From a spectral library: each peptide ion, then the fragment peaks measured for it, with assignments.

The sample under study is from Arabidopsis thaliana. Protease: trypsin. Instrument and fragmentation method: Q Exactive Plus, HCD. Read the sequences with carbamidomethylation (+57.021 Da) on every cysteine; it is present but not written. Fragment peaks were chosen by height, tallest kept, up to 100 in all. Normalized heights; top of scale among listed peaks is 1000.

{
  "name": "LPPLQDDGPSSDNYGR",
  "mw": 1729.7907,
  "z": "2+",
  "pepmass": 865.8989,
  "peakList": [[101.071,109,"Imm-Q"],[104.053,51],[110.071,1000],[111.068,66],[120.081,199],[126.055,84],[129.102,268],[129.110,43],[130.086,73],[136.075,290,"Imm-Y"],[147.077,53],[147.113,64],[155.081,45,"int GP"],[156.076,53],[157.674,38],[158.091,52,"y1-NH3"],[167.117,59,"int PP-CO"],[175.119,229,"y1"],[177.102,39],[183.149,742,"a2"],[183.406,37],[187.143,434],[195.112,102,"int PP"],[200.138,110],[201.124,54],[207.087,93],[211.143,328,"b2"],[215.139,195],[225.096,60],[230.243,52],[232.138,42,"y2"],[235.081,52],[247.306,41],[247.590,47],[252.109,304],[299.138,61],[306.119,63],[308.197,212,"b3"],[339.201,101,"int PLQ"],[347.182,112],[349.186,52],[366.191,52],[403.201,68],[436.255,108,"int PPLQ"],[448.199,86,"y8(2+)"],[454.229,59,"int PLQD"],[481.239,58],[509.246,350,"y4"],[551.282,97,"int PPLQD"],[564.241,47],[567.262,68],[569.257,80,"int PLQDD"],[606.256,68,"y5-H2O"],[607.247,57,"y5-NH3"],[653.282,45],[666.306,177,"int PPLQDD"],[711.304,104,"y6"],[752.301,45],[760.834,91,"y14(2+)"],[800.354,78,"y15-H2O(2+)"],[801.381,582],[809.360,777,"y15(2+)"],[847.416,144],[848.431,64],[895.381,73,"y8"],[952.408,705,"y9"],[986.443,57],[1067.432,214,"y10"],[1133.520,68],[1134.528,87],[1182.457,238,"y11"],[1293.490,73,"y12-NH3"],[1310.512,137,"y12"],[1311.498,77],[1520.656,384,"y14"]]
}
Reliability: confident

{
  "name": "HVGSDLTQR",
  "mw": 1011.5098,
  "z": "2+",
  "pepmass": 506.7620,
  "peakList": [[110.071,1000,"Imm-H"],[112.087,21,"Imm-R-NH3"],[116.071,14],[120.081,17],[129.102,15],[138.066,100],[158.092,23,"y1-NH3"],[164.118,179],[166.061,16],[175.119,136,"y1"],[192.112,50],[209.139,805,"a2"],[220.107,15],[230.114,30,"int TQ"],[237.134,313,"b2"],[260.086,26,"int GSD"],[268.140,17],[269.124,16],[276.146,33,"b3-H2O"],[286.150,53,"y2-NH3"],[303.177,20,"y2"],[345.176,13],[370.172,12],[373.172,14,"int GSDL"],[387.197,30,"y3-NH3"],[404.224,26,"y3"],[442.237,28],[456.206,17],[473.284,14],[474.221,12],[489.308,13],[496.214,21,"b5"],[499.297,12,"y4-H2O"],[500.282,11,"y4-NH3"],[517.309,224,"y4"],[609.299,15,"b6"],[632.335,26,"y5"],[719.367,33,"y6"],[732.367,18],[758.376,38,"y7-H2O"],[759.369,30,"y7-NH3"],[776.388,617,"y7"],[857.444,11,"y8-H2O"],[858.432,13,"y8-NH3"],[875.456,250,"y8"],[885.442,14]]
}
Reliability: confident

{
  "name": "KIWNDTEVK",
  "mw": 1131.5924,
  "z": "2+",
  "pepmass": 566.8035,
  "peakList": [[101.071,16],[101.107,25,"a1"],[102.055,37,"Imm-E"],[110.071,69],[112.087,12],[116.071,13],[120.081,29],[129.066,12],[129.102,567,"y1-H2O"],[130.065,13],[130.086,93,"y1-NH3"],[132.081,12],[136.076,72],[141.102,21],[147.077,11],[147.113,118,"y1"],[157.134,12],[158.092,14],[159.091,52,"Imm-W"],[166.061,10],[170.060,12],[171.076,11],[175.119,69],[179.048,24],[183.113,13],[183.149,15],[189.087,17],[197.165,82],[201.124,15],[202.082,11],[207.099,31],[214.191,16,"a2"],[217.081,18],[224.176,21,"b2-H2O"],[225.159,14,"b2-NH3"],[228.170,12,"y2-H2O"],[230.077,17],[231.097,28],[242.186,25,"b2"],[246.181,92,"y2"],[248.125,26],[249.099,13],[251.149,13],[267.109,21],[284.103,12],[295.115,1000],[300.168,15],[301.127,22],[307.114,23],[313.114,20,"int NDT-H2O"],[328.114,12,"int DTE-H2O"],[331.124,15,"int NDT"],[346.124,18,"int DTE"],[357.213,17,"y3-H2O"],[375.222,17,"y3"],[380.194,16],[399.129,15],[416.154,23,"int WND"],[442.156,17],[460.165,25,"int NDTE"],[476.270,49,"y4"],[482.169,14],[502.277,10],[517.204,17,"int WNDT"],[534.250,12],[559.234,17],[591.297,24,"y5"],[611.210,10],[615.354,14],[628.237,12],[629.224,12],[646.248,29],[657.335,14,"b5"],[705.341,32,"y6"],[874.394,13,"y7-NH3"],[877.380,12],[887.415,14],[891.419,124,"y7"],[1004.506,32,"y8"]]
}
Reliability: confident

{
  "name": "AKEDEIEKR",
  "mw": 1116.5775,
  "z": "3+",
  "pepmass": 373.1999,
  "peakList": [[101.072,67],[101.108,21,"Imm-K"],[102.055,174,"Imm-E"],[110.072,291],[112.076,18],[112.087,34,"Imm-R-NH3"],[115.087,23],[116.071,25],[128.107,32],[129.055,34],[129.103,1000],[130.050,22],[130.087,113],[131.082,19],[136.076,91],[147.065,31],[147.113,116],[155.082,23],[155.118,22],[156.077,22],[157.109,20,"y1-H2O"],[158.092,41,"y1-NH3"],[167.056,21],[173.129,182],[175.119,265,"y1"],[181.061,29],[183.113,30,"b2-NH3"],[185.129,33],[195.114,20],[197.129,52],[199.072,35],[200.140,36,"b2"],[203.103,54],[207.627,26,"y3-H2O(2+)"],[213.124,28],[215.139,23],[217.081,23],[221.154,23],[222.124,20],[226.155,23],[227.067,46],[228.135,19],[239.151,79],[240.135,98],[245.077,47],[245.113,20],[249.135,20],[251.115,48],[258.145,19],[262.152,82],[268.979,36],[269.978,30],[270.976,84],[273.173,22,"y4(2+)"],[278.125,31,"b5-H2O(2+)"],[285.010,375],[285.041,21],[286.010,200],[286.188,22,"y2-NH3"],[287.008,812],[293.034,22],[299.119,19],[300.156,132],[301.060,77],[303.020,87],[303.214,208,"y2"],[305.018,169],[306.118,44],[313.103,19],[319.681,21],[324.130,36],[328.690,89,"y5-H2O(2+)"],[330.177,20],[332.171,55],[337.697,21,"y5(2+)"],[339.202,44],[341.037,31],[343.845,38],[354.885,21],[355.070,360],[356.110,26],[357.068,581],[359.046,21],[375.078,52],[395.210,36,"y6(2+)"],[414.247,41,"y3-H2O"],[415.238,31],[432.257,230,"y3"],[437.215,20],[441.720,20],[450.724,87,"y7-H2O(2+)"],[484.287,35],[545.342,82,"y4"],[562.292,25],[571.178,17],[638.351,33],[659.348,182],[674.383,52,"y5"],[789.409,55,"y6"],[918.441,23]]
}
Reliability: confident